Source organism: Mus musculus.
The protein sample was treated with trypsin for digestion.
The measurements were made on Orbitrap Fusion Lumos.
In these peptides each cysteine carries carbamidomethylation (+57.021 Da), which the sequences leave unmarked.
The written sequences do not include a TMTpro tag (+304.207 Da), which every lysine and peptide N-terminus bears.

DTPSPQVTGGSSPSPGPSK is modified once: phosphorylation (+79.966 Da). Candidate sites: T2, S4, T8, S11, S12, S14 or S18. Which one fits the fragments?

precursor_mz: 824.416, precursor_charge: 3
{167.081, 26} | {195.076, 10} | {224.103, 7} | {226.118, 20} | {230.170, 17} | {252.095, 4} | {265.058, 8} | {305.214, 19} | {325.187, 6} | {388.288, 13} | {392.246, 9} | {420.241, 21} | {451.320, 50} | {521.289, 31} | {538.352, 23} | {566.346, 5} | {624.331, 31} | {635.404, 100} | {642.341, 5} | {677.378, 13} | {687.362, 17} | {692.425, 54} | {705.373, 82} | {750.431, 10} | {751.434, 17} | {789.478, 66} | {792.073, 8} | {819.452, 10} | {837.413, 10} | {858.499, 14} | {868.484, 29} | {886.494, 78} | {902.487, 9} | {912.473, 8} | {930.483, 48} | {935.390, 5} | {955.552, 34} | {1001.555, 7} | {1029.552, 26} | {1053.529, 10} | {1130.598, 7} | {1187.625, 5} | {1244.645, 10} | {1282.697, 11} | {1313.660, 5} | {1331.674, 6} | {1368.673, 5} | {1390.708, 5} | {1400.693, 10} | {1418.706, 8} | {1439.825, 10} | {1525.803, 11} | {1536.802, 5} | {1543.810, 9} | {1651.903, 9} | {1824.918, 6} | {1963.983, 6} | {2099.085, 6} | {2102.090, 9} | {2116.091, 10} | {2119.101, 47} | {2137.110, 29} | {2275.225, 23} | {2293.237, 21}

The modification lies on S14, hence DTPSPQVTGGSSPS[Phospho]PGPSK. There is a fit between y7 at 1053.529 and b12 at 1418.706 and S14, and none between y7 at 1053.529 and b12 at 1418.706 and S12. When tested against y7 at 1053.529, b11 at 1331.674 and b12 at 1418.706, the placement at S14 holds and the placement at S11 does not. y3 at 635.404, y4 at 692.425 and y5 at 789.478 will fit S14 but will not fit S18.

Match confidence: high, 99%
Peak assignments:
226.118 internal-PQ
265.058 internal-PS[Phospho]
305.214 cleaved tag
325.187 internal-PQV
392.246 a1
420.241 b1
451.320 y1
521.289 b2
538.352 y2
635.404 y3
677.378 a4
687.362 b4-H2O
692.425 y4
705.373 b4
789.478 y5
858.499 y6-H3PO4
902.487 a6
912.473 b6-H2O
930.483 b6
955.552 y7-H3PO4
1001.555 a7
1029.552 b7
1053.529 y7
1130.598 b8
1187.625 b9
1244.645 b10
1313.660 b11-H2O
1331.674 b11
1390.708 a12
1400.693 b12-H2O
1418.706 b12